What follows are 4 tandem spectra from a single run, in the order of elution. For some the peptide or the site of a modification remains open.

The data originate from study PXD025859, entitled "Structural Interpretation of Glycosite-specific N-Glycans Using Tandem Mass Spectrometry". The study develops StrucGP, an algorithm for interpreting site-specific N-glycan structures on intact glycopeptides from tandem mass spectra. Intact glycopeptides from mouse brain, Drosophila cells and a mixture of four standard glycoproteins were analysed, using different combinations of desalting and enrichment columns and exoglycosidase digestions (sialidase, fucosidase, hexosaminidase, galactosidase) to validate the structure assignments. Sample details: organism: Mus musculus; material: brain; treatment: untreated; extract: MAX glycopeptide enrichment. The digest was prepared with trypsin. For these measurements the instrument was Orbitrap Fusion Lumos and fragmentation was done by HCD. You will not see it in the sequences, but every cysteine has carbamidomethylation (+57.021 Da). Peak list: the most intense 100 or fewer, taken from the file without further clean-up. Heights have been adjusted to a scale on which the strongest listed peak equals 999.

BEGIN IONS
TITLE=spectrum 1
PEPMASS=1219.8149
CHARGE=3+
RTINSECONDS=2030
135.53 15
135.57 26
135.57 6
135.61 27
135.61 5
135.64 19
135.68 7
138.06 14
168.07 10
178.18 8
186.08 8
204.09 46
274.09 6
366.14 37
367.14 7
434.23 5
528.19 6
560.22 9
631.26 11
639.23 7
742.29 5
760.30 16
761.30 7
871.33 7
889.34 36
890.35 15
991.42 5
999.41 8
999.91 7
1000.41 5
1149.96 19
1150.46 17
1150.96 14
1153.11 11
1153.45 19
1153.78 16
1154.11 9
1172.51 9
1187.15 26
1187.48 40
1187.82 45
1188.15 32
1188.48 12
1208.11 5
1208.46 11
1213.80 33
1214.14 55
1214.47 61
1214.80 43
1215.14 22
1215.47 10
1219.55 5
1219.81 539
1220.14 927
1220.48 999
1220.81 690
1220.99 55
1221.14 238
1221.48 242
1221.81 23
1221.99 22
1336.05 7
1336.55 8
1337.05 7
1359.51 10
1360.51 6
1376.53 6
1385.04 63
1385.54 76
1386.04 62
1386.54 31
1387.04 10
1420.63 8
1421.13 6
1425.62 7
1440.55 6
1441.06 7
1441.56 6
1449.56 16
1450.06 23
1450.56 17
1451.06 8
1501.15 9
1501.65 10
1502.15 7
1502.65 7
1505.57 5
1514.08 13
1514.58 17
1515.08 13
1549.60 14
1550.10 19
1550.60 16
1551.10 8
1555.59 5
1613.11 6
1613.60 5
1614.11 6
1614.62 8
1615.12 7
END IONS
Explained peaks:
| m/z | ion |
|---|---|
| 434.23 | y4 |
| 991.42 | y9 |
| 999.41 | y19^2 |
| 1149.96 | y22^2 |
| 1385.04 | y26^2 |
| 1449.56 | y27^2 |
| 1514.08 | y28^2 |
| 1549.60 | y29^2 |
| 1153.11 | y32^3 |
| 560.22 | b5 |
| 631.26 | b6 |
| 760.30 | b7 |
| 889.34 | b8 |
| 1359.51 | b12 |
| 1336.05 | y26-H3PO4^2 |
| 1376.53 | y26-NH3^2 |
| 1440.55 | y27-H2O^2 |
| 742.29 | b7-H2O |
| 871.33 | b8-H2O |
| 1187.15 | parent-H3PO4^3 |
| 1213.80 | parent-H2O^3 |
| 1219.81 | parent^3 |
| 528.19 | int(PEEDG) |
| 761.30 | b7 isotope |
| 890.35 | b8 isotope |
| 999.91 | y19^2 isotope |
| 1000.41 | y19^2 2nd isotope |
| 1150.46 | y22^2 isotope |
| 1150.96 | y22^2 2nd isotope |
| 1153.45 | y32^3 isotope |
| 1153.78 | y32^3 2nd isotope |
| 1154.11 | y32^3 3rd isotope |
| 1187.48 | parent-H3PO4^3 isotope |
| 1187.82 | parent-H3PO4^3 2nd isotope |
| 1188.15 | parent-H3PO4^3 3rd isotope |
| 1214.14 | parent-H2O^3 isotope |
| 1214.47 | parent-H2O^3 2nd isotope |
| 1214.80 | parent-H2O^3 3rd isotope |
| 1220.14 | parent^3 isotope |
| 1220.48 | parent^3 2nd isotope |
| 1220.81 | parent^3 3rd isotope |
| 1336.55 | y26-H3PO4^2 isotope |
| 1337.05 | y26-H3PO4^2 2nd isotope |
| 1360.51 | b12 isotope |
| 1385.54 | y26^2 isotope |
| 1386.04 | y26^2 2nd isotope |
| 1386.54 | y26^2 3rd isotope |
| 1441.06 | y27-H2O^2 isotope |
| 1441.56 | y27-H2O^2 2nd isotope |
| 1450.06 | y27^2 isotope |
| 1450.56 | y27^2 2nd isotope |
| 1451.06 | y27^2 3rd isotope |
| 1514.58 | y28^2 isotope |
| 1515.08 | y28^2 2nd isotope |
| 1550.10 | y29^2 isotope |
| 1550.60 | y29^2 2nd isotope |
| 1551.10 | y29^2 3rd isotope |
Top hit: AETEEAEEPEEDGEDNASGSASKHS(ph)PTEDDESAK
Match probability: 70%
Could also be: AETEEAEEPEEDGEDNASGSAS(ph)KHSPTEDDESAK (prob. 25%)
The site of the modification is ambiguous.

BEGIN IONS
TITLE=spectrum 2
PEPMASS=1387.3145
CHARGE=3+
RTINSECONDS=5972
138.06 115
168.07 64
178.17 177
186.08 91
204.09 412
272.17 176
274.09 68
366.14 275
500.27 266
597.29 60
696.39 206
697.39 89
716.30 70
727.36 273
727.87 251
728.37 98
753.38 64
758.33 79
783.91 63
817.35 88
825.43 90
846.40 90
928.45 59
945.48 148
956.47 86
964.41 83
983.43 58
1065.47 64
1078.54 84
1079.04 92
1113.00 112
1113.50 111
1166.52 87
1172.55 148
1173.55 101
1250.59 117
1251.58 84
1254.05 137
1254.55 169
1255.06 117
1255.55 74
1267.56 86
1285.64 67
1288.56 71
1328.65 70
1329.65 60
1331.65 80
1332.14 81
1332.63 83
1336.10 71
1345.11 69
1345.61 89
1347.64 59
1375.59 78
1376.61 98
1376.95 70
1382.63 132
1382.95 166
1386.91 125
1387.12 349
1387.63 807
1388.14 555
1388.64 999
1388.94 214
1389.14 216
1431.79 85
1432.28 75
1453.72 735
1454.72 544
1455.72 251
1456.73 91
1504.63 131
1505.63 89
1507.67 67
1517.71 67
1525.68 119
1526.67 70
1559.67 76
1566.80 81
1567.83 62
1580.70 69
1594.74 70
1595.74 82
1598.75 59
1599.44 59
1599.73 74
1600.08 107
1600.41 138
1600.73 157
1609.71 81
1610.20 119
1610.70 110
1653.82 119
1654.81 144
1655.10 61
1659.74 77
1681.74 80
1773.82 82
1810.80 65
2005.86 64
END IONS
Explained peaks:
| m/z | ion |
|---|---|
| 272.17 | y2 |
| 500.27 | y4 |
| 696.39 | y6 |
| 825.43 | y7 |
| 956.47 | y8 |
| 1172.55 | y10 |
| 1285.64 | y11 |
| 1453.72 | y13 |
| 727.36 | y13^2 |
| 1566.80 | y14 |
| 783.91 | y14^2 |
| 1653.82 | y15 |
| 1078.54 | y20^2 |
| 1328.65 | y25^2 |
| 1375.59 | b13 |
| 1504.63 | b14 |
| 597.29 | b6-H2O |
| 697.39 | y6 isotope |
| 727.87 | y13^2 isotope |
| 728.37 | y13^2 2nd isotope |
| 1079.04 | y20^2 isotope |
| 1173.55 | y10 isotope |
| 1454.72 | y13 isotope |
| 1455.72 | y13 2nd isotope |
| 1456.73 | y13 3rd isotope |
| 1505.63 | b14 isotope |
| 1654.81 | y15 isotope |
Top hit: DGELSISNEDDSLEN(deam)GQSLSSSQLSLPALSEMEPVPMPR
Match probability: 65%
Could also be: DGELSISNEDDSLENGQ(deam)SLSSSQLSLPALSEMEPVPMPR (prob. 15%); something unlisted (prob. 20%)
The site of the modification is ambiguous.

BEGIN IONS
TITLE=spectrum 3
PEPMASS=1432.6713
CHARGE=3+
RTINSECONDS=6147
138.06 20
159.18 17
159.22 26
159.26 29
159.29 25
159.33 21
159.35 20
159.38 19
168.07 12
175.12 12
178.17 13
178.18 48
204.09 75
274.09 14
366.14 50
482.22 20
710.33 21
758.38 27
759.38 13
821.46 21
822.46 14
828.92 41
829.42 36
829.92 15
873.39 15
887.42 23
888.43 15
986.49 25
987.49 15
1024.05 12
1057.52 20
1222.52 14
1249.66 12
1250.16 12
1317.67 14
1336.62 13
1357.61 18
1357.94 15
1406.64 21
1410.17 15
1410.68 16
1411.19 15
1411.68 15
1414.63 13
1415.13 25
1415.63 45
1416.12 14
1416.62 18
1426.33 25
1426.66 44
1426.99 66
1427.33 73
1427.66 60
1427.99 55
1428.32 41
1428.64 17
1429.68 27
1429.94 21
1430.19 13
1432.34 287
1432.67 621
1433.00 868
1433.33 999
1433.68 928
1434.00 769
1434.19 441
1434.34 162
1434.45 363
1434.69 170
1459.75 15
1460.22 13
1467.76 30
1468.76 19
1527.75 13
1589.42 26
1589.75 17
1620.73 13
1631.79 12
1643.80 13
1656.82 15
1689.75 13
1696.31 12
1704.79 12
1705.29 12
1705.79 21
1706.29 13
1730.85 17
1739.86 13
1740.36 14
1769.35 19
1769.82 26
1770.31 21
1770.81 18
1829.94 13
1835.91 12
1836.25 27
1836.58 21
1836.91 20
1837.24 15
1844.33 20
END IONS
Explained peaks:
| m/z | ion |
|---|---|
| 175.12 | y1 |
| 758.38 | y7 |
| 887.42 | y8 |
| 986.49 | y9 |
| 1057.52 | y10 |
| 1467.76 | y14 |
| 1459.75 | y27^2 |
| 1414.63 | b25^2 |
| 1704.79 | b31^2 |
| 1730.85 | y32-NH3^2 |
| 1696.31 | b31-NH3^2 |
| 1426.33 | parent-H2O^3 |
| 1432.34 | parent^3 |
| 759.38 | y7 isotope |
| 888.43 | y8 isotope |
| 987.49 | y9 isotope |
| 1415.13 | b25^2 isotope |
| 1415.63 | b25^2 2nd isotope |
| 1416.12 | b25^2 3rd isotope |
| 1426.66 | parent-H2O^3 isotope |
| 1426.99 | parent-H2O^3 2nd isotope |
| 1427.33 | parent-H2O^3 3rd isotope |
| 1432.67 | parent^3 isotope |
| 1433.00 | parent^3 2nd isotope |
| 1433.33 | parent^3 3rd isotope |
| 1468.76 | y14 isotope |
| 1705.29 | b31^2 isotope |
| 1705.79 | b31^2 2nd isotope |
| 1706.29 | b31^2 3rd isotope |
Top hit: EMQENDASMQNVVFDYLHATAFQGTPLAQ(deam)AVEGPSENVR selected as M+1
Match probability: 90%
Chemical formula: C184H280N50O65S2 | Monoisotopic mass: 4293.9583 Da | Matched intensity: 44% | Cleavages seen: 7 of 38 | Stretches of unproven order: E1-V12, V13-T25, P26-Q29, G33-V38

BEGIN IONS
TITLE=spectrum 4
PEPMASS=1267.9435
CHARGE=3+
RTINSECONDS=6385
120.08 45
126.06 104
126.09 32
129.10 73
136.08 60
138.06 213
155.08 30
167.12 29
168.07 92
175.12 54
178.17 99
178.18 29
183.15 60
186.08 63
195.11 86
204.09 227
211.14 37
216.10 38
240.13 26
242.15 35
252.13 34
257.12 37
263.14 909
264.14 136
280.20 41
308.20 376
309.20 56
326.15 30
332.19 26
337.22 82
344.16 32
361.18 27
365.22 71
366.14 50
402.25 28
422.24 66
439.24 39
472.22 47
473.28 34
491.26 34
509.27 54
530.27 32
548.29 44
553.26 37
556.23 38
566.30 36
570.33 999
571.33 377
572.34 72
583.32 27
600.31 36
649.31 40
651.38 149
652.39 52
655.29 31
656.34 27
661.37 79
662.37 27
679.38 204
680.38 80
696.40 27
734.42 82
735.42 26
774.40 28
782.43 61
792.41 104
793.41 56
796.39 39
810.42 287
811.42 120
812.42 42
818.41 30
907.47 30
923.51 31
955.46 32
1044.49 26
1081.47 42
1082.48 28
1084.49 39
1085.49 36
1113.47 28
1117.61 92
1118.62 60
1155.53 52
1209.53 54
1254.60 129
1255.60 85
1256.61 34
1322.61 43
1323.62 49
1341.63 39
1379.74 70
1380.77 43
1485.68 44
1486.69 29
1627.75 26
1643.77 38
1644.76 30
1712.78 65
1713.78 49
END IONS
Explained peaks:
| m/z | ion |
|---|---|
| 263.14 | y2 |
| 473.28 | y4 |
| 570.33 | y5 |
| 1379.74 | y14 |
| 216.10 | b2 |
| 344.16 | b3 |
| 472.22 | b4 |
| 600.31 | b5 |
| 955.46 | b8 |
| 1084.49 | b9 |
| 1155.53 | b10 |
| 1254.60 | b11 |
| 1341.63 | b12 |
| 1643.77 | b15 |
| 1323.62 | b12-H2O |
| 1712.78 | b16-H3PO4 |
| 1485.68 | b29-H2O^2 |
| 252.13 | int(PGP) |
| 308.20 | int(PPL) |
| 326.15 | int(MPP) |
| 365.22 | int(IPGP) |
| 422.24 | int(PGPLG) |
| 439.24 | int(LMPP) |
| 509.27 | int(PGPLGS) |
| 556.23 | int(PEEEA) |
| 655.29 | int(PEEEAV) |
| 120.08 | imm F |
| 264.14 | y2 isotope |
| 309.20 | int(PPL) isotope |
| 571.33 | y5 isotope |
| 572.34 | y5 2nd isotope |
| 1085.49 | b9 isotope |
| 1255.60 | b11 isotope |
| 1256.61 | b11 2nd isotope |
| 1644.76 | b15 isotope |
| 1713.78 | b16-H3PO4 isotope |
Top hit: SQQQKPEEEAVSSSQS(ph)PTATEIPGPLGSGLMPPLPF
Match probability: 70%
Could also be: SQQQKPEEEAVSSSQSPTAT(ph)EIPGPLGSGLMPPLPF (prob. 5%); something unlisted (prob. 25%)
The site of the modification is ambiguous.